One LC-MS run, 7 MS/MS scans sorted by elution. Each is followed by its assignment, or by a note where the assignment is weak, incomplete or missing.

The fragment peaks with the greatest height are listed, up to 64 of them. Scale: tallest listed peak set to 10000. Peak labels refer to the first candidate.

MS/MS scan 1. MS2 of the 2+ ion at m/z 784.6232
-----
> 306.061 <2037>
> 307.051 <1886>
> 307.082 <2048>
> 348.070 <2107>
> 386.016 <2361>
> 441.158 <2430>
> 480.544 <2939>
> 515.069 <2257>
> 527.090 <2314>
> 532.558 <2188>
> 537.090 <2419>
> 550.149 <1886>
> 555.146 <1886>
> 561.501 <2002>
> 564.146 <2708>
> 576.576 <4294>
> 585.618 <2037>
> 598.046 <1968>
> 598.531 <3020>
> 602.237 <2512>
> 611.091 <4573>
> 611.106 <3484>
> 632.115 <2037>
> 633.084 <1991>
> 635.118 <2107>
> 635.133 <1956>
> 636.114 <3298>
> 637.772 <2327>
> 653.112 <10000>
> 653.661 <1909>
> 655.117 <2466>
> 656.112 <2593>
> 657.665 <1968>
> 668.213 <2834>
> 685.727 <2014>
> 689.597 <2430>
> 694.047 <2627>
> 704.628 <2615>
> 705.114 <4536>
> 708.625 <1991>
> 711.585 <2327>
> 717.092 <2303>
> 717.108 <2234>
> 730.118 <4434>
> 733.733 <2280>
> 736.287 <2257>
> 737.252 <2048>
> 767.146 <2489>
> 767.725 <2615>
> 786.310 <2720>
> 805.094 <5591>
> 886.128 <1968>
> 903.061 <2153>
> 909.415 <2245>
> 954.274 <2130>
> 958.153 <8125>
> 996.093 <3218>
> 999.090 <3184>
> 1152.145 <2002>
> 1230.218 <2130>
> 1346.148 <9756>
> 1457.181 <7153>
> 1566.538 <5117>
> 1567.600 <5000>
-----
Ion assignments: -
Plausible peptides: no reliable match
Observed mass: 1567.232 Da

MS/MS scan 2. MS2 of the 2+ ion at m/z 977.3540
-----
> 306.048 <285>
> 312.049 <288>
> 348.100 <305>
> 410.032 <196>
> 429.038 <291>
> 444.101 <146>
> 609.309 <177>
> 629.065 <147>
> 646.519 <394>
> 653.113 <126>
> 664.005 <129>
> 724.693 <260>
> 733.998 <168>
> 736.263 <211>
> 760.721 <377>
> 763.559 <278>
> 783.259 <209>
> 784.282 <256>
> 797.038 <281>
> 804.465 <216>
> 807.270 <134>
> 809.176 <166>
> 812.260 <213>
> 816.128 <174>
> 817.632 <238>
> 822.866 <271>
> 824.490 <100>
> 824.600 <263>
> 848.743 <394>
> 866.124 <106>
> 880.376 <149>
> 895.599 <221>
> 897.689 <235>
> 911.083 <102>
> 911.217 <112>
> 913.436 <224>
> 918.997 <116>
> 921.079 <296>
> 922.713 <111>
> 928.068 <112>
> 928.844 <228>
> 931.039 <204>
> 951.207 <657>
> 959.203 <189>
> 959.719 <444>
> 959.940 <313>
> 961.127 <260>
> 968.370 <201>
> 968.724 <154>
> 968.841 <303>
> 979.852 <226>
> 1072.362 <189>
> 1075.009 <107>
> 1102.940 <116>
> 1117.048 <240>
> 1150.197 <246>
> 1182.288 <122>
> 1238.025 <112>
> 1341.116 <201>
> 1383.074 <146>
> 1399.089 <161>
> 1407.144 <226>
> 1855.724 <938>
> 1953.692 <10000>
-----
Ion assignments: -
Plausible peptides: no reliable match
Observed mass: 1952.693 Da

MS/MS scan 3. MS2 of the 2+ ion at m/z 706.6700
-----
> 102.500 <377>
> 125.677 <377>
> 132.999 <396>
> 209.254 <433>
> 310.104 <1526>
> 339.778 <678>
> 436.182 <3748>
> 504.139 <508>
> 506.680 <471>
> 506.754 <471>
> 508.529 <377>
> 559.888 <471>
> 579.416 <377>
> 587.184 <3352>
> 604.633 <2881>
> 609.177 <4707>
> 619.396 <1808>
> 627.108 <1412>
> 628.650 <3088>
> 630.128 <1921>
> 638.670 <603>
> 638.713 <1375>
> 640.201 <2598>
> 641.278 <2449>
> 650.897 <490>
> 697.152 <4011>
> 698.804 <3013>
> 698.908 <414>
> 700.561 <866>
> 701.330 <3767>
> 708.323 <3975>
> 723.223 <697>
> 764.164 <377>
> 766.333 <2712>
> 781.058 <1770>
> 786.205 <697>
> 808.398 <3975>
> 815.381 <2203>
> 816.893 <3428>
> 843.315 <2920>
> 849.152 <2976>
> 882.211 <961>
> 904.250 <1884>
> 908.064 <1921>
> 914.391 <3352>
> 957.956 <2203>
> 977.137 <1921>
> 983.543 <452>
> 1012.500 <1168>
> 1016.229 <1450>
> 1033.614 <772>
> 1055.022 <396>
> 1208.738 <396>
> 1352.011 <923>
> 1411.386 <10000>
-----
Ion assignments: -
Plausible peptides: unknown
Observed mass: 1411.325 Da

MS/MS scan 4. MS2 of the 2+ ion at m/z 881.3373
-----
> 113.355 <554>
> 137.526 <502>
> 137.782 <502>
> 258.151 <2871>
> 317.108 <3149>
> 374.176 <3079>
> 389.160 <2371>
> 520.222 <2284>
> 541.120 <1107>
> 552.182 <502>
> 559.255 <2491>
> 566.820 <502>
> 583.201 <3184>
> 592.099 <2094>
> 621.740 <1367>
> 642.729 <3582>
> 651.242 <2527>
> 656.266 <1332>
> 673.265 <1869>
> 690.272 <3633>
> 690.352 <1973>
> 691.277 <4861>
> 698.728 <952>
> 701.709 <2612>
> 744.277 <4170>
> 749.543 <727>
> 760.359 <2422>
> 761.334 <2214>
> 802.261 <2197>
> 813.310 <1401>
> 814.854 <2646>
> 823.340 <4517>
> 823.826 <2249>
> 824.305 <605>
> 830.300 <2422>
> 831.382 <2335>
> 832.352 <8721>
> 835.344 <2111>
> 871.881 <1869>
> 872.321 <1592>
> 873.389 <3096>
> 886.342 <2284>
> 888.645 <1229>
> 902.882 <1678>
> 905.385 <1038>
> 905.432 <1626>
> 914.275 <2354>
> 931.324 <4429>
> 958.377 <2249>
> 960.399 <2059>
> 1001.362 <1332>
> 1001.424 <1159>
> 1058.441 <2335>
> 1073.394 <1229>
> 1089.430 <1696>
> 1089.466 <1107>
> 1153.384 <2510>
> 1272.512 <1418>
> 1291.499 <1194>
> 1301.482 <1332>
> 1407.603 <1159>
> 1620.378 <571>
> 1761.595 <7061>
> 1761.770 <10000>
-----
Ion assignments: -
Plausible peptides: none found
Observed mass: 1760.660 Da

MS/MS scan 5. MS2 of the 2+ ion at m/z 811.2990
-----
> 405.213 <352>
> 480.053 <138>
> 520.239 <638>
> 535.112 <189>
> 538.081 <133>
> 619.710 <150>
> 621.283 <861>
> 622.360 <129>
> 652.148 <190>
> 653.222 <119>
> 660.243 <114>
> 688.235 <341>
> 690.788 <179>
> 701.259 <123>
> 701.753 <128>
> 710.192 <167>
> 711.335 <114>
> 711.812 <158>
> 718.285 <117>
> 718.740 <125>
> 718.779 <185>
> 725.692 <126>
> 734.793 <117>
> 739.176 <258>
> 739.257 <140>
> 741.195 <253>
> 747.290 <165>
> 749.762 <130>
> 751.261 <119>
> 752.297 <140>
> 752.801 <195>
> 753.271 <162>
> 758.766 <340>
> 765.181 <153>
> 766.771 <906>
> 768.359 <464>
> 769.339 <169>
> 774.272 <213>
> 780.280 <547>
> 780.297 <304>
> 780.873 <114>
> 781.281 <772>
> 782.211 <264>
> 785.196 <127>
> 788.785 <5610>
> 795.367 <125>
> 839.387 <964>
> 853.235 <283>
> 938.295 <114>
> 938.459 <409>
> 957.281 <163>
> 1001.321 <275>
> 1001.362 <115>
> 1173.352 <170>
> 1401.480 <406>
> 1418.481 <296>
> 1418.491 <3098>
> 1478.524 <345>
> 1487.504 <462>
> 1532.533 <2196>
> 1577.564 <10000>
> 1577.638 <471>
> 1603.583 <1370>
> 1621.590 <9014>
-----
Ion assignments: -
Plausible peptides: none found
Observed mass: 1620.583 Da

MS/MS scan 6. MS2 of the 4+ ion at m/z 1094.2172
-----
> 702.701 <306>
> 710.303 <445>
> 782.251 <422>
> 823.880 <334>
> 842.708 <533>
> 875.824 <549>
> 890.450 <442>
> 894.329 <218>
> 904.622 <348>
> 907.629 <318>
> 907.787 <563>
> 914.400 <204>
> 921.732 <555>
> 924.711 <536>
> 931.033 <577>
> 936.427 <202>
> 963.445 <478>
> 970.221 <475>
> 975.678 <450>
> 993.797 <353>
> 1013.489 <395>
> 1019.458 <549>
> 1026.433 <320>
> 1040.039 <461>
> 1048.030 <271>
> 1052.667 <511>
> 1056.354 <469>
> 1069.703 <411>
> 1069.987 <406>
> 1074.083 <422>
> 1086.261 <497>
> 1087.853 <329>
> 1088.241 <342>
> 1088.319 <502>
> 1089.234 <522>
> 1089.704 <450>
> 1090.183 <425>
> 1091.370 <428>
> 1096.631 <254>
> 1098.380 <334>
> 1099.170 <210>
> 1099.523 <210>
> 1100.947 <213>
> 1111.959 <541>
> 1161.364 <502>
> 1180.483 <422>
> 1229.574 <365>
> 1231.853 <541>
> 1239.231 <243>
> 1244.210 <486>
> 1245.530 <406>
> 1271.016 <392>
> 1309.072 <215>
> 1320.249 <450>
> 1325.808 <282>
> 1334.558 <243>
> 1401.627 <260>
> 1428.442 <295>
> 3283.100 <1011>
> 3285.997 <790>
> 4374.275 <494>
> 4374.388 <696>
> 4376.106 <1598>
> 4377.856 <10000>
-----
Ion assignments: -
Plausible peptides: no confident match
Observed mass: 4372.840 Da

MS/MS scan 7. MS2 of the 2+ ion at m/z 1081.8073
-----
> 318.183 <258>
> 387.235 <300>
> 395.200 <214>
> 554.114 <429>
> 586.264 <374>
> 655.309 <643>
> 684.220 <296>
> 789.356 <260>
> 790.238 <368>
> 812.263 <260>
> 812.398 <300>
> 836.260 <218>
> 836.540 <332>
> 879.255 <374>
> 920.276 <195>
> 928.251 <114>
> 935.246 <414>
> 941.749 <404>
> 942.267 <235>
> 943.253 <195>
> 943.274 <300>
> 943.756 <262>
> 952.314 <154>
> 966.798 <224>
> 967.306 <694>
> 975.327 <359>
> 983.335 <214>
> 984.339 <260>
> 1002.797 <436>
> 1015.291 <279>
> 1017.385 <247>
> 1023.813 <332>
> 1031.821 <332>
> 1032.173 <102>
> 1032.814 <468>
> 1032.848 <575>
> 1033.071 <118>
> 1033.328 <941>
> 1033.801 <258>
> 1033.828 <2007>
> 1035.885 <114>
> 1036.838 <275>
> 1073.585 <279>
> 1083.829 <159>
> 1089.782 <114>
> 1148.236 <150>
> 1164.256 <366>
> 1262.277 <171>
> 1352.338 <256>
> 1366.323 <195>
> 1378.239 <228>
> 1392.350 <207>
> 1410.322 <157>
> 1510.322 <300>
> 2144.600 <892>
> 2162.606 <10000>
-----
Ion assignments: -
Plausible peptides: no reliable match
Observed mass: 2161.600 Da

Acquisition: The sample analysed here came from Homo sapiens. Sample details: strain: HEK293T; material: cell lysate; extract: TiO2 phosphopeptide enrichment. Cleaved with trypsin.